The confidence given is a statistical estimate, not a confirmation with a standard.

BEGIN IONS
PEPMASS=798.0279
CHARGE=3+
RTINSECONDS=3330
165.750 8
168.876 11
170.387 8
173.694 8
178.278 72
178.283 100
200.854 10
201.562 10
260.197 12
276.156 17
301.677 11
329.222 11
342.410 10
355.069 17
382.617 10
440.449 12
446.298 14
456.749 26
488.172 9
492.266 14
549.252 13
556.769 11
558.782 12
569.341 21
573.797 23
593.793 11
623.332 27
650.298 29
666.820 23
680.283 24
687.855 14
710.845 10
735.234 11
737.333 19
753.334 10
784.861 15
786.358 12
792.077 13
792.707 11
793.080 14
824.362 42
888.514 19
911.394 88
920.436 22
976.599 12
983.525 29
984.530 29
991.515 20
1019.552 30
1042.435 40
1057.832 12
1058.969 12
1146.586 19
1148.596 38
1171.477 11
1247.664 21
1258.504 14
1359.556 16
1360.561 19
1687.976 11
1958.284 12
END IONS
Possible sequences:
1) EAKEDLSFLTSEMSSSTSGEEK (confidence 99%)
Modifications: none; Calculated mass: 2391.0635 Da; Bonds covered: 11 of 21; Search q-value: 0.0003; Species: Bacillus subtilis; Observed mass: 2391.062 Da
Matched peaks: 276.16: y2; 549.25: y5; 558.78: b10-H2O^2; 650.30: y6; 666.82: b12-H2O^2; 680.28: y13^2; 737.33: y7; 784.86: b14^2; 824.36: y8; 911.39: y9; 920.44: b8; 1042.44: y10; 1058.97: b20^2; 1171.48: y11; 1258.50: y12; 1359.56: y13; 1360.56: y13 13C

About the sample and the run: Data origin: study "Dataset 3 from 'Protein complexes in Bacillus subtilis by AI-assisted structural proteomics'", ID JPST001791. The sample derives from Bacillus subtilis subsp. subtilis str. 168. Experimental condition: strain: 168; material: cells, soluble proteome; treatment: in-cell crosslinking with DSSO; extract: crosslinked peptides enriched by cation exchange and size exclusion chromatography. Protein digestion was performed with trypsin. The data come from Orbitrap Fusion Lumos.